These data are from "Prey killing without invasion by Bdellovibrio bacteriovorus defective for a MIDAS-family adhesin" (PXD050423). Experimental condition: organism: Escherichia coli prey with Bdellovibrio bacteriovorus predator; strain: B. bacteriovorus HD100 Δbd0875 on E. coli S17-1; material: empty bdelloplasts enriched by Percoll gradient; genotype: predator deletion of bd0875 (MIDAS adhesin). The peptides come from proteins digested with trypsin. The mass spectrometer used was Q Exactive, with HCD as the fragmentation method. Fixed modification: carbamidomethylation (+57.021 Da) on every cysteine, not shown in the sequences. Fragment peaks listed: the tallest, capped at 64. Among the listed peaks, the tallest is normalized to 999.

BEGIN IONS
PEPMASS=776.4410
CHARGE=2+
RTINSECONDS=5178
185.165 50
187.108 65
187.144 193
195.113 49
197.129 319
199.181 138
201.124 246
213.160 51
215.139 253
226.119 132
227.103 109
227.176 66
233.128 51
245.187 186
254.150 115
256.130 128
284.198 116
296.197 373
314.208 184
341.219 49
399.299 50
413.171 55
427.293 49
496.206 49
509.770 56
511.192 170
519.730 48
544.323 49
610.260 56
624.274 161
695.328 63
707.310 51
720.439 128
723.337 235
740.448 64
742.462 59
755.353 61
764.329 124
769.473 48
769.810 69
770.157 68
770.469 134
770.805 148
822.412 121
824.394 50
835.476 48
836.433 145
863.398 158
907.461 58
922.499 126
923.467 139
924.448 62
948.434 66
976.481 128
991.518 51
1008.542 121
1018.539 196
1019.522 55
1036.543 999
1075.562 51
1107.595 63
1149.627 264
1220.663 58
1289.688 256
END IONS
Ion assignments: 185.17 (internal VL-CO), 187.14 (a2+), 197.13 (b2-H2O+), 201.12 (internal TV), 213.16 (internal VL), 215.14 (b2+), 227.18 (y2-H2O+), 245.19 (y2+), 296.20 (b3-H2O+), 314.21 (b3+), 399.30 (a4+), 427.29 (b4+), 509.77 (b10-H2O++), 720.44 (b7+), 835.48 (b8+), 922.50 (b9+), 1008.54 (a10+), 1018.54 (b10-H2O+), 1019.52 (b10-NH3+), 1036.54 (b10+), 1149.63 (b11+), 1220.66 (b12+), 1289.69 (b13-H2O+)
Match: ITVLVGHDSNIASLL
ID confidence: near certain
Other candidates: none found
Modifications: none; Calculated monoisotopic mass: 1550.8668 Da; Mass error: +0.4 ppm; Bonds covered: 10 of 14; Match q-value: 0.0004; Peptide ends: one end was not made by the enzyme; Order taken from the database: I1-T2, V5-H7